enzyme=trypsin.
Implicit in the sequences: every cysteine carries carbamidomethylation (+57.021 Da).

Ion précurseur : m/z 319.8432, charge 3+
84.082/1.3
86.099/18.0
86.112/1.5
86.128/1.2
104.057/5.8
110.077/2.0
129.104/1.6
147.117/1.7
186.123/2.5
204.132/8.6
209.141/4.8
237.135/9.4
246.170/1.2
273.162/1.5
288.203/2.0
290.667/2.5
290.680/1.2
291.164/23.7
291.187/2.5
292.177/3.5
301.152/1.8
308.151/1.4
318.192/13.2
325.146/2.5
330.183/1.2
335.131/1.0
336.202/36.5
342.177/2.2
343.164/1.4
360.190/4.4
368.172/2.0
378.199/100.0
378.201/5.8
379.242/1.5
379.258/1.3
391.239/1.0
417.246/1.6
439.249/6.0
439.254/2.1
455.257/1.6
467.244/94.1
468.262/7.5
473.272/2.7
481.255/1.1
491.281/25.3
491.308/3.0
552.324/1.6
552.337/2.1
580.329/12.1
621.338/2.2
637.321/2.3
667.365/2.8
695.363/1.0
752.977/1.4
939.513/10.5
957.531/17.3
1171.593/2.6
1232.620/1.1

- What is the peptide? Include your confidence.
  HVVMISSGK
Certainty: confident, 99%
Not ruled out: n/a

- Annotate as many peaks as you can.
  129.104 [y1-18], 186.123 [y2-18], 204.132 [y2], 209.141 [a2], 237.135 [b2], 290.667 [b5^2+], 291.164 [y3], 318.192 [b3-18], 330.183 [int(VVM)], 336.202 [b3], 360.190 [y4-18], 378.199 [y4], 439.249 [a4], 467.244 [b4], 473.272 [y5-18], 491.281 [y5], 580.329 [b5], 667.365 [b6]